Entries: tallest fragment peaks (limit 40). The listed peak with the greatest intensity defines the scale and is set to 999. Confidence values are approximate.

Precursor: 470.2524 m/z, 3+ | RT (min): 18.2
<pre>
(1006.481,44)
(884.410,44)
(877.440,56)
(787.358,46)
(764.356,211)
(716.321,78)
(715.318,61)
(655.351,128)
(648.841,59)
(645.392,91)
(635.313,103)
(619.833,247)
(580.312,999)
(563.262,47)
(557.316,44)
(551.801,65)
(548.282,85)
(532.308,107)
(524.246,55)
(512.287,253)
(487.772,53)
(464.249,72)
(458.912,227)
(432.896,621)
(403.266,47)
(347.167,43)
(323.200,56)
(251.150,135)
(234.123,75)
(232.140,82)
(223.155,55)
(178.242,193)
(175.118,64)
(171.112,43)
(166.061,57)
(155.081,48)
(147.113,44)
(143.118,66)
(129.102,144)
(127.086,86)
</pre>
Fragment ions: 129.102 [y1-H2O]; 147.113 [y1]; 323.200 [y5++]; 403.266 [y3]; 464.249 [prec-H2O+++]; 532.308 [y4]; 548.282 [b4]; 635.313 [b5]; 645.392 [y5]; 764.356 [b6]; 877.440 [b7]; 1006.481 [b8]
Proposed peptides:
1) YRVESELEKQK (confident)
Modifications: none
Formula: C61H101N17O21
Calculated monoisotopic mass: 1407.7358 Da
Precursor mass error: -0.3 ppm
Share of listed intensity explained: 21%
Cleavages seen: 6 of 10
From protein: IQ motif and SEC7 domain-containing protein 2 (IQSEC2, Q5JU85)
Location: 1089-1099
Precursor neutral mass: 1407.735 Da
Order not fixed by the main ion series: Y1-E4, K9-Q10

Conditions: The sample derives from Homo sapiens. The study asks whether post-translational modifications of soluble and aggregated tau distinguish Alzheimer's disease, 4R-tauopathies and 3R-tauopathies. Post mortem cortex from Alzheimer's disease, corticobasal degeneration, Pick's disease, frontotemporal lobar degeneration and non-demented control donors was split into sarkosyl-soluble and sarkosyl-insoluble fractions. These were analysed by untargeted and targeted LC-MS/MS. The sample: material: post mortem brain cortex. Proteolytic enzyme: trypsin. Fragmentation was carried out by HCD, with Orbitrap Fusion Lumos as the instrument.